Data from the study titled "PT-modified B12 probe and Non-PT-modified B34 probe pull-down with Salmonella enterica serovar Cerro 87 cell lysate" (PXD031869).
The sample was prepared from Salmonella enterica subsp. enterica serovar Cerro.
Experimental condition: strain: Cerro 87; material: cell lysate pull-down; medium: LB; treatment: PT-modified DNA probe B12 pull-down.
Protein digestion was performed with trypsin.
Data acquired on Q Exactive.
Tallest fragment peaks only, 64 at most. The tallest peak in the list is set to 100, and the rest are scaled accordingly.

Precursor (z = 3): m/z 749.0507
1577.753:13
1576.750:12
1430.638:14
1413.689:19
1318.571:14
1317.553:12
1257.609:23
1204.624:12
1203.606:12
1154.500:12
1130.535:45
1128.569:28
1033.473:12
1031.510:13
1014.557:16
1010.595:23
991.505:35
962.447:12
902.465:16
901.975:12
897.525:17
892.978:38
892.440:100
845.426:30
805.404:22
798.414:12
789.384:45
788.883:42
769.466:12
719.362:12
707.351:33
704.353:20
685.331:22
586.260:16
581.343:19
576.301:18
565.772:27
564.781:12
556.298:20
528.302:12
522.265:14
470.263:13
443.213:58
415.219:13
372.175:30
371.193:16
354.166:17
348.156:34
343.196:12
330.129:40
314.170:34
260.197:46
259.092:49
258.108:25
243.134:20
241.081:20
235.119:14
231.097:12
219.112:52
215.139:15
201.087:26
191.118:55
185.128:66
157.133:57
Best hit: LAEEIIYGVEHVSTGASNDIK
Reliability: near certain
PTMs: none | Elemental formula: C98H157N25O35 | Precursor mass error: +1.3 ppm | Matched intensity: 62% | Cleavages seen: 14 of 20 | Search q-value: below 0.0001 | Order taken from the database: L1-A2, G8-V9, G15-A16, S17-D19, I20-K21
Assigned peaks:
157.133,a2
185.128,b2
201.087,internal AE
215.139,internal EI-CO
231.097,internal EE-CO
241.081,internal EE-H2O
243.134,internal EI
259.092,internal EE
260.197,y2
314.170,b3
330.129,internal AEE
354.166,internal EEI-H2O
372.175,internal EEI
415.219,a4
443.213,b4
528.302,a5
556.298,b5
564.781,y11++
576.301,y5
704.353,y7
707.351,y14++
788.883,y15++
789.384,y15++ M+1
805.404,y8
845.426,y16++
892.440,y9
901.975,y17++
991.505,y10
1128.569,y11
1257.609,y12
1413.689,y14
1576.750,y15
1577.753,y15 M+1